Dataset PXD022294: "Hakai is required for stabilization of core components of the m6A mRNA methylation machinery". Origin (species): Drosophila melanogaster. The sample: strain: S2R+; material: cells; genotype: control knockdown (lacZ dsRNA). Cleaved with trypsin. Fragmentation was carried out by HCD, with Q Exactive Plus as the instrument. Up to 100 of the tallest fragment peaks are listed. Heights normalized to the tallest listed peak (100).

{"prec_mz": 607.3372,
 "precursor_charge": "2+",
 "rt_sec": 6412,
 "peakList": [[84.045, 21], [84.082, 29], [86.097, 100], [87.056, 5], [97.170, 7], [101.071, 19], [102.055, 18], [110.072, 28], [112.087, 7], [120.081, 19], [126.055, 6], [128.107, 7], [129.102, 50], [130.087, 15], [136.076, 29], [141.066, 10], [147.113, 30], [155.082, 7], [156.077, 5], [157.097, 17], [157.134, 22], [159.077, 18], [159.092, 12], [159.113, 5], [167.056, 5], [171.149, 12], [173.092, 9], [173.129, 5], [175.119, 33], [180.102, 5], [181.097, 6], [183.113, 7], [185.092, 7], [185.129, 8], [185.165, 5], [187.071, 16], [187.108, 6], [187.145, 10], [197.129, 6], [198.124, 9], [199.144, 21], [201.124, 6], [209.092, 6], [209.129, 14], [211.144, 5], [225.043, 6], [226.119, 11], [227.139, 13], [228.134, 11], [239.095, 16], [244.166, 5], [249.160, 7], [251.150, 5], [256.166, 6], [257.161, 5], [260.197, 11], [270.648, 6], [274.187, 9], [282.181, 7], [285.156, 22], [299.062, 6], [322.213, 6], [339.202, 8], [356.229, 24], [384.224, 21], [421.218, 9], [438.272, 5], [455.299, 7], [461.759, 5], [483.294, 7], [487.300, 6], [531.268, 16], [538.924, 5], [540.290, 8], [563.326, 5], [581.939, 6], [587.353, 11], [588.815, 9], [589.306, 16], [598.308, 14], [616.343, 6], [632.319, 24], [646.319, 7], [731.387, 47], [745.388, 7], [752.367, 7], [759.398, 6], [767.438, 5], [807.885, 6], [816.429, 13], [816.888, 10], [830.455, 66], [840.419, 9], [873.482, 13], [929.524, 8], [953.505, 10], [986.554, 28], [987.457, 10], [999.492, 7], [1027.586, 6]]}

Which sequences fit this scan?
AGVGVVVTPQMR
Estimated probability: 99%

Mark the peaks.
| m/z | ion |
|---|---|
| 175.119 | y1 |
| 531.268 | y4 |
| 632.319 | y5 |
| 731.387 | y6 |
| 830.455 | y7 |
| 929.524 | y8 |
| 986.554 | y9 |
| 228.134 | b3 |
| 285.156 | b4 |
| 384.224 | b5 |
| 483.294 | b6 |
| 101.071 | a2 |
| 257.161 | a4 |
| 356.229 | a5 |
| 455.299 | a6 |
| 256.166 | int. VGV |
| 84.045 | Imm-Q-17 |
| 112.087 | Imm-R-17 |

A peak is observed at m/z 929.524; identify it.
Peak m/z 929.524 -> y8: the last 8 residues (VVVTPQMR), charge 1+.

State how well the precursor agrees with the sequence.
The expected m/z is 607.3397, making the error -4.1 ppm.

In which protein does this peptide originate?
Huntingtin homolog (htt, Q9U999), residues 3314 to 3325.

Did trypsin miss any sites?
None were missed.